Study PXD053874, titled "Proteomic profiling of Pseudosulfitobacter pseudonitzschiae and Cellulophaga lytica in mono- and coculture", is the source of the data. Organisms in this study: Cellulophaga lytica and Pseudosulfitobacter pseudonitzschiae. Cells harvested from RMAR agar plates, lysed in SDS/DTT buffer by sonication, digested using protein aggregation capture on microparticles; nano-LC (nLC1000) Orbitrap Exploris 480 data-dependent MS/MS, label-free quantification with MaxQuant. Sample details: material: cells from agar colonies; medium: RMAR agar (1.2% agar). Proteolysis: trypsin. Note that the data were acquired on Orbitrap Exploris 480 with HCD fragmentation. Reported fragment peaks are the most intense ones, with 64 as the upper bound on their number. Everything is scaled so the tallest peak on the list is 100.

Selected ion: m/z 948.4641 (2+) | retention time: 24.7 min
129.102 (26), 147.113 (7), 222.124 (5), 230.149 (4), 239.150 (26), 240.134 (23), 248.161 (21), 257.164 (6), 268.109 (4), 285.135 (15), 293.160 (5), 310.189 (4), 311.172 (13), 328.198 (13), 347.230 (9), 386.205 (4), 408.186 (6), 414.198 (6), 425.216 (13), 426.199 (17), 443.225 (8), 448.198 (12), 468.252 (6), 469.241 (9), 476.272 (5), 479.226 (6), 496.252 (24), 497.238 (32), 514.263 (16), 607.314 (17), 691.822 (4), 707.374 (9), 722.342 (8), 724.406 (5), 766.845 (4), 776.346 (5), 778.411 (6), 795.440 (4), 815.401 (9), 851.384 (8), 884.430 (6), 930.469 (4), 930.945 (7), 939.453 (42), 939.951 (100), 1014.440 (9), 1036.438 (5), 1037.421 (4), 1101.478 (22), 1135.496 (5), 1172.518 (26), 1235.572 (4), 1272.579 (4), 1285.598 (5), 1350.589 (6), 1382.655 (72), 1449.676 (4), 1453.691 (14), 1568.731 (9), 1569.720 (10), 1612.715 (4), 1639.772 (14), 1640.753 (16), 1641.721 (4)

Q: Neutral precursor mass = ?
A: Take the m/z, subtract 1.00728, multiply what remains by 2, and you get 1894.914 Da.

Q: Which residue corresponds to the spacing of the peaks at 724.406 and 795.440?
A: The two peaks differ by 71.034; this matches alanine (A), residue mass 71.037.

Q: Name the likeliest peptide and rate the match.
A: QKADAPIASYEDMQ[Deamidated]VTK, 90%

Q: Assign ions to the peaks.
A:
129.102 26 y1-H2O
147.113 7 y1
222.124 5 n/a
230.149 4 y2-H2O
239.150 26 b2-H2O
240.134 23 b2-NH3
248.161 21 y2
257.164 6 b2
268.109 4 n/a
285.135 15 n/a
293.160 5 n/a
310.189 4 b3-H2O
311.172 13 b3-NH3
328.198 13 b3
347.230 9 y3
386.205 4 internal KADA
408.186 6 n/a
414.198 6 n/a
425.216 13 b4-H2O
426.199 17 b4-NH3
443.225 8 b4
448.198 12 n/a
468.252 6 n/a
469.241 9 n/a
476.272 5 y4
479.226 6 n/a
496.252 24 b5-H2O
497.238 32 b5-NH3
514.263 16 b5
607.314 17 y5
691.822 4 n/a
707.374 9 b7-NH3
722.342 8 y6
724.406 5 b7
766.845 4 n/a
776.346 5 y14-NH3 2+
778.411 6 b8-NH3
795.440 4 b8
815.401 9 n/a
851.384 8 y7
884.430 6 y16 2+
930.469 4 n/a
930.945 7 n/a
939.453 42 precursor-H2O 2+
939.951 100 precursor-NH3 2+
1014.440 9 y8
1036.438 5 n/a
1037.421 4 n/a
1101.478 22 y9
1135.496 5 n/a
1172.518 26 y10
1235.572 4 n/a
1272.579 4 b12-NH3
1285.598 5 y11
1350.589 6 n/a
1382.655 72 y12
1449.676 4 n/a
1453.691 14 y13
1568.731 9 y14
1569.720 10 n/a
1612.715 4 n/a
1639.772 14 n/a
1640.753 16 n/a
1641.721 4 n/a

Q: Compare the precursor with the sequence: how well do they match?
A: Calculated m/z 948.4564 implies an error of +8.1 ppm.

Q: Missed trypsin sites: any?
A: 1, after K2.

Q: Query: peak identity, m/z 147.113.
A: Peak at m/z 147.113, assigned y1: the last residue (K), charge 1+.